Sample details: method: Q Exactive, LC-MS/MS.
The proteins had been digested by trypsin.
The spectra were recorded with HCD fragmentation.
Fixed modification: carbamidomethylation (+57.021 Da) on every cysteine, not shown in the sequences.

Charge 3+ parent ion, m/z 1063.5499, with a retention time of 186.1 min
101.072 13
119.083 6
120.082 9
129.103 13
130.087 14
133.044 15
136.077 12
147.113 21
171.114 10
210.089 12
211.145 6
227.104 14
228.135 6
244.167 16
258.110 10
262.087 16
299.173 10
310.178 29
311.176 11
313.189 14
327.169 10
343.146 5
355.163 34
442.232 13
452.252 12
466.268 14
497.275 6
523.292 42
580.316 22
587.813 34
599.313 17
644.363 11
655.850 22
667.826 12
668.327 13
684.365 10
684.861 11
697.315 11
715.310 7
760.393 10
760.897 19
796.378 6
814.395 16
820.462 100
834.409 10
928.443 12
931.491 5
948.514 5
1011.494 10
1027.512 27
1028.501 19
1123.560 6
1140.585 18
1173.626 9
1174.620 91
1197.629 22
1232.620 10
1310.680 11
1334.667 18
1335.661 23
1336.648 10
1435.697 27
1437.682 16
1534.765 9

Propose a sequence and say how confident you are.
LAQEGSEVNVIGIGTSVVTCPQ[Deamidated]QPSLGGVYK
Conf.: probable, 90%
Other candidates: LAQEGSEVNVIGIGTSVVTCPQQ[Deamidated]PSLGGVYK (outside chance, 5%)

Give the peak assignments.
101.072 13 Imm-Q
119.083 6 ?
120.082 9 ?
129.103 13 y1-H2O+
130.087 14 y1-NH3+
133.044 15 Imm-C(cam)
136.077 12 Imm-Y
147.113 21 y1+
171.114 10 int. IG
210.089 12 ?
211.145 6 ?
227.104 14 int. PQ[Deamidated]
228.135 6 int. GIG
244.167 16 ?
258.110 10 int. QE
262.087 16 int. TC
299.173 10 ?
310.178 29 y2+
311.176 11 ?
313.189 14 b3+
327.169 10 ?
343.146 5 ?
355.163 34 int. PQ[Deamidated]Q
442.232 13 b4+
452.252 12 ?
466.268 14 y4+
497.275 6 ?
523.292 42 y5+
580.316 22 ?
587.813 34 y11++
599.313 17 ?
644.363 11 ?
655.850 22 ?
667.826 12 y12++
668.327 13 y12++ isotope
684.365 10 ?
684.861 11 ?
697.315 11 b7-H2O+
715.310 7 ?
760.393 10 ?
760.897 19 ?
796.378 6 ?
814.395 16 b8+
820.462 100 y8+
834.409 10 ?
928.443 12 b9+
931.491 5 y9-NH3+
948.514 5 y9+
1011.494 10 ?
1027.512 27 b10+
1028.501 19 ?
1123.560 6 b11-NH3+
1140.585 18 b11+
1173.626 9 ?
1174.620 91 y11+
1197.629 22 b12+
1232.620 10 ?
1310.680 11 ?
1334.667 18 ?
1335.661 23 ?
1336.648 10 ?
1435.697 27 y13+
1437.682 16 ?
1534.765 9 y14+

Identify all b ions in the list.
b3, b4, b8, b9, b10, b11 and b12.

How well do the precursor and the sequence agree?
Expected m/z 1063.5430; deviation +6.5 ppm.

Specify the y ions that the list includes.
y1, y2, y4, y5, y8, y9, y11, y12, y13 and y14.